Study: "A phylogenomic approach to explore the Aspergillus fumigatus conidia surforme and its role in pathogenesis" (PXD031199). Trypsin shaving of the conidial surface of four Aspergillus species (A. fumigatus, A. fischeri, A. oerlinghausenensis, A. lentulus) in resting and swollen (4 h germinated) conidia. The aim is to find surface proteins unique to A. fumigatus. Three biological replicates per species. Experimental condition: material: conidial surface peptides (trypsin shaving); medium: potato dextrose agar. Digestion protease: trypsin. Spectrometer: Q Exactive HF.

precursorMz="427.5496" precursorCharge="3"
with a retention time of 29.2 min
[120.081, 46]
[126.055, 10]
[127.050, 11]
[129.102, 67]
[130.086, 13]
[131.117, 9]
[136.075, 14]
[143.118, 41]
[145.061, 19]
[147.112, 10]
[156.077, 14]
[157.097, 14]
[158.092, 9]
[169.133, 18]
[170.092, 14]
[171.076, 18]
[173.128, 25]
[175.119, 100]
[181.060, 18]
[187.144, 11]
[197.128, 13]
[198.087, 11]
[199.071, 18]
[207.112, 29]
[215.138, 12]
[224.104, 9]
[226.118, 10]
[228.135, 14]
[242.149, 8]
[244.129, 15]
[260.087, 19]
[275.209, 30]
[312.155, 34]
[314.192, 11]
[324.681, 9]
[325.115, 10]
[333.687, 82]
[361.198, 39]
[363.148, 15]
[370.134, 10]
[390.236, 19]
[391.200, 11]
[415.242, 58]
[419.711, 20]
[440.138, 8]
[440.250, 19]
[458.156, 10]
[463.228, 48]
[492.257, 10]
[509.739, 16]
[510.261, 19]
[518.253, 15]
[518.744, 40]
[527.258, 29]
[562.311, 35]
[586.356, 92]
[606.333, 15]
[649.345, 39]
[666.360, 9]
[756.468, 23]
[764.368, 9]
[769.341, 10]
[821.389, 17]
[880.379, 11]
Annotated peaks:
175.119,y1
666.360,y5
333.687,y5 2+
391.200,y6 2+
419.711,y7 2+
463.228,y8 2+
527.258,y9 2+
228.135,b3
158.092,y1-NH3
314.192,y2-NH3
415.242,y3-NH3
562.311,y4-NH3
649.345,y5-NH3
324.681,y5-H2O 2+
764.368,y6-NH3
821.389,y7-NH3
518.253,y9-H2O 2+
518.744,y9-NH3 2+
127.050,SG-H2O internal
145.061,SG internal
242.149,IQ internal
260.087,SGD internal
492.257,SFTR internal
120.081,imm. F
Best hit: GGIQSGDSFTRR, 99%
Mods: none; Molecular formula: C52H85N19O19; Monoisotopic mass: 1279.6269 Da; Intensity explained: 46%; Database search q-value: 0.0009; Observed mass: 1279.627 Da; Cleavage: one end was not made by the enzyme